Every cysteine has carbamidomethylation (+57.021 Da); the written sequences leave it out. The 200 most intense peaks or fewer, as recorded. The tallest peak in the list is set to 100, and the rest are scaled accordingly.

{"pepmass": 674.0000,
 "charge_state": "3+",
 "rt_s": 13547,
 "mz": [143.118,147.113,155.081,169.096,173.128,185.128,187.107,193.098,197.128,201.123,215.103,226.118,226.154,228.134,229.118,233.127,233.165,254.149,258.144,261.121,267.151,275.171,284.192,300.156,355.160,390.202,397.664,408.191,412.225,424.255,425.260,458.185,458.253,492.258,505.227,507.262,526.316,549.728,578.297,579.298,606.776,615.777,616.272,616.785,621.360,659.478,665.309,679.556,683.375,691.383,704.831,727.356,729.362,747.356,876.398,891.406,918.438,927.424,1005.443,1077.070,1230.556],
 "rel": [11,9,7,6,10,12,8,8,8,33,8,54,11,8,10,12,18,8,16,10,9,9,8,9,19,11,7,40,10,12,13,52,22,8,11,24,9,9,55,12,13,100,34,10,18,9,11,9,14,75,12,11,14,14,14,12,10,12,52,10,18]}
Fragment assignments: [(147.11, "y(1)"), (275.17, "y(2)"), (390.20, "y(3)"), (505.23, "y(4)"), (747.36, "y(6)"), (876.40, "y(7)"), (1005.44, "y(8)"), (1230.56, "y(10)"), (615.78, "y(10)^2"), (665.31, "y(11)^2"), (261.12, "b(2)"), (408.19, "b(3)"), (507.26, "b(4)"), (578.30, "b(5)"), (691.38, "b(6)"), (258.14, "y(2)-NH3"), (606.78, "y(10)-H2O^2"), (233.13, "a(2)"), (185.13, "int(AL)"), (197.13, "int(VP)"), (201.12, "int(LD-CO)"), (226.12, "int(PQ)"), (229.12, "int(LD)"), (355.16, "int(PQE)"), (579.30, "b(5) iso1")]
Proposed peptide: PYFVALVPQEEELDDQK
Confidence in the match: very strong, 99%
Could also be: none close
Theoretical neutral mass: 2018.9837 Da | Precursor error: -2.7 ppm | Protein match: X-ray repair cross-complementing protein 6 (XRCC6, P12956) | Residues: 408-424 | Residues the ladder does not order: P1-Y2, P8-Q9, E12-L13

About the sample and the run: The sample was taken from Homo sapiens. Sample conditions: strain: U2OS; material: whole cell lysate; method: SILAC (light vs heavy arginine), Q Exactive Top10 DDA. Spectra were acquired by HCD fragmentation.